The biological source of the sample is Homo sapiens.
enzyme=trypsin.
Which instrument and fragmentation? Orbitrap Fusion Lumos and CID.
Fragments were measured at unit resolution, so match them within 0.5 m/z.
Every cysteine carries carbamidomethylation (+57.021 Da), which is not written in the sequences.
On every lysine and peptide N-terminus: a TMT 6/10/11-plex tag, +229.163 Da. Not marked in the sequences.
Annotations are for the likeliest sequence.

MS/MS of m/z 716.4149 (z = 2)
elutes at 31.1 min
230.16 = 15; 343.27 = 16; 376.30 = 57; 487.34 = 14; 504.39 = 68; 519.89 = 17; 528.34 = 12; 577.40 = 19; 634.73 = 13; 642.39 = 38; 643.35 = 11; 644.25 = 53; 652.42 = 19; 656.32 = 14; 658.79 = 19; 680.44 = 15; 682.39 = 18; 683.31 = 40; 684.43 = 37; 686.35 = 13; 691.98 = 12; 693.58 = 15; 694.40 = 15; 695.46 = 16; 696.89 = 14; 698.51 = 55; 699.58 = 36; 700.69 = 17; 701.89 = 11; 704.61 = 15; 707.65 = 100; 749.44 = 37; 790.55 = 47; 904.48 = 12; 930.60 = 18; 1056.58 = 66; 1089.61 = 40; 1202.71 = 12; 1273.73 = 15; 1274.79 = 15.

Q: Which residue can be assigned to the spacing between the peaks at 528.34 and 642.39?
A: The match is asparagine (N): gap 114.05, residue mass 114.04.

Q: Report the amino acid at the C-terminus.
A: Lysine (K)

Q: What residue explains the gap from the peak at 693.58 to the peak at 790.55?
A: Here the gap is 96.97, a match for proline (P) with its residue mass of 97.05.

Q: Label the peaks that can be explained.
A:
y1 376.30
y4 693.58
y5 790.55
y6 904.48
y8 1089.61
b1 343.27
b3 528.34
b4 642.39
b8 1056.58
p-H2O(2+) 707.65
b4 iso1 643.35

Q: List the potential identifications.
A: IANNPTTDK 99%

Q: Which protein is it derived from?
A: Guanine nucleotide exchange factor VAV3 (VAV3, Q9UKW4), residues 452 to 460.

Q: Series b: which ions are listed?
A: b1, b3, b4 and b8.